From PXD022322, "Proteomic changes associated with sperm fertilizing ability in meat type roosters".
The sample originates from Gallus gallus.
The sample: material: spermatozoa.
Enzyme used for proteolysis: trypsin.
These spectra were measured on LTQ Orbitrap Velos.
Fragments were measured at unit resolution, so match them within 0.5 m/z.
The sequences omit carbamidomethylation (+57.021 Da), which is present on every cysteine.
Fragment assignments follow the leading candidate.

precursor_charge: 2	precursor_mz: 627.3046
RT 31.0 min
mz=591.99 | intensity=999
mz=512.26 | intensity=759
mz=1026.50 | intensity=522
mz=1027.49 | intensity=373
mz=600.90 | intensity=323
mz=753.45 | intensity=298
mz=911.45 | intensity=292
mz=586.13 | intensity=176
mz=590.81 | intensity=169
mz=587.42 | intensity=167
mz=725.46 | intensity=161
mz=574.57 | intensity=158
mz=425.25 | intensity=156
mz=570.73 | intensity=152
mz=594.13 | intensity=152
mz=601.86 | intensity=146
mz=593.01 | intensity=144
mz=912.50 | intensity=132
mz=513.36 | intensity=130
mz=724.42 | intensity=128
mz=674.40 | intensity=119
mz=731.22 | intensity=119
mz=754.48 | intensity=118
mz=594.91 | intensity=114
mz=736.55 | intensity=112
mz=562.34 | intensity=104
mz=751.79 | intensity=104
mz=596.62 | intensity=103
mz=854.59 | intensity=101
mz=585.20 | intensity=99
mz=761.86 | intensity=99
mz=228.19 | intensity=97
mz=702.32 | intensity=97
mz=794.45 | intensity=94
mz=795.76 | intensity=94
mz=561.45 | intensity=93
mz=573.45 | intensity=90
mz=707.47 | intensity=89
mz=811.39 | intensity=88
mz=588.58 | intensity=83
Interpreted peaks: 425.25 y3 | 512.26 y4 | 753.45 y6 | 854.59 y7 | 911.45 y8 | 1026.50 y9 | 570.73 y10 2+ | 228.19 b2 | 724.42 b7-H2O | 725.46 b7-NH3 | 811.39 b8-H2O | 513.36 y4 M+1 | 754.48 y6 M+1 | 912.50 y8 M+1 | 1027.49 y9 M+1
Peptide call: LNDGTQISYDK (prob. 99%)
Formula: C53H84N14O21; Precursor error: +0.9 ppm; Intensity explained: 46%; Bond coverage: 7 of 10; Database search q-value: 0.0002; Neutral mass: 1252.595 Da